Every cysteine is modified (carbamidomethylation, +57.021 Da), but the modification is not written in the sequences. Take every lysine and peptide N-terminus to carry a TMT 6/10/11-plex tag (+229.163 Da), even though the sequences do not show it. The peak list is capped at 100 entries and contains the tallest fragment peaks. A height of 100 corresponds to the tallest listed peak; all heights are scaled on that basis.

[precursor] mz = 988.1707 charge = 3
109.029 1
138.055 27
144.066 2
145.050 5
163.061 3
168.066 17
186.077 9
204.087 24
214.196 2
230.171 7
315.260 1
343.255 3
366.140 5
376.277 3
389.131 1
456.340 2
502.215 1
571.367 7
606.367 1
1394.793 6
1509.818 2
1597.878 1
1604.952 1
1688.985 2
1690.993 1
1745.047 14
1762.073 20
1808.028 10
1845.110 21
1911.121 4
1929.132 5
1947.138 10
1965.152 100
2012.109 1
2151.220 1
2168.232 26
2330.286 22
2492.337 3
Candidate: LIDNNKTEK with an N-glycan of about 1200 Da, composition not settled
Confidence in the match: very likely
Alternatives: n/a
Measured neutral mass: 2961.490 Da
Annotation:
138.055	oxonium HexNAc fragment
144.066	oxonium HexNAc fragment
168.066	oxonium HexNAc-2H2O
186.077	oxonium HexNAc-H2O
204.087	oxonium HexNAc
230.171	tag ion
315.260	a1
343.255	b1
366.140	oxonium HexHexNAc
376.277	y1
456.340	b2
571.367	b3
606.367	y3
1762.073	Y0
1965.152	Y1
2168.232	Y2
2330.286	Y3
2492.337	Y4

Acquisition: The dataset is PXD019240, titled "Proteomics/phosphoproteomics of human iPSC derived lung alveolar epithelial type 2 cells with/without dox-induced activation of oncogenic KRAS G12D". Organism: Homo sapiens. Experimental condition: strain: iPSC line with NKX2-1 GFP and SFTPC tdTomato reporters; material: iPSC-derived alveolar epithelial type 2 cells; genotype: doxycycline-inducible KRAS G12D in AAVS1; extract: whole proteome; tmt mix: doxycycline vs vehicle. Proteolysis: trypsin. The peptides were measured on Q Exactive HF-X. Note that fragments of known charge are reported as if singly charged.